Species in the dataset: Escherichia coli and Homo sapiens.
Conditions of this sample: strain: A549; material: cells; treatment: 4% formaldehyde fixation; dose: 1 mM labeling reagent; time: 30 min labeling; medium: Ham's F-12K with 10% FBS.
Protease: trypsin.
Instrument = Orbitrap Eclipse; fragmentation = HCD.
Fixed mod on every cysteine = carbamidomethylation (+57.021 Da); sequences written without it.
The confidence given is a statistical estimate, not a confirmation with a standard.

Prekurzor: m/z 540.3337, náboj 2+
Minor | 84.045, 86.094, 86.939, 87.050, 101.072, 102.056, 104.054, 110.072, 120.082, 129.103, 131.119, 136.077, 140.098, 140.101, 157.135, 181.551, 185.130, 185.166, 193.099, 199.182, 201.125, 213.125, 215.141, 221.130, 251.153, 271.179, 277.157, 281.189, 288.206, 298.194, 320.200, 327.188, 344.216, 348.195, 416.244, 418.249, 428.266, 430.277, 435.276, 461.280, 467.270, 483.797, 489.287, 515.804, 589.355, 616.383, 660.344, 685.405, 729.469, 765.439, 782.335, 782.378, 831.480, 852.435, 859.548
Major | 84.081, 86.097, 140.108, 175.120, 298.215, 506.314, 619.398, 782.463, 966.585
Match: LK[+56.0262]YLAFLR [90%]
Modified residues: propionylation on K2 | Calculated mass: 1078.6539 Da | Mass error: -1.0 ppm | Bonds covered: 7 of 7 | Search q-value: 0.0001 | Protein match: Large ribosomal subunit protein uL13 (RPL13A, P40429) | Protein positions: 52-59 | Neutral mass: 1078.653 Da
Ion assignments:
y1	175.120
y2	288.206
y3	435.276
y4	506.314
y5	619.398
y6	782.463
y7	966.585
y7(2+)	483.797
b2	298.215
b3	461.280
y2-17	271.179
y3-17	418.249
y4-17	489.287
y6-17	765.439
b2-17	281.189
int(LA-28)	157.135
int(LA)	185.130
int(YL)	277.157
int(K[+56.0262]Y-28)	320.200
int(K[+56.0262]Y)	348.195
Imm-L/I	86.097
Imm-F	120.082
Imm-Y	136.077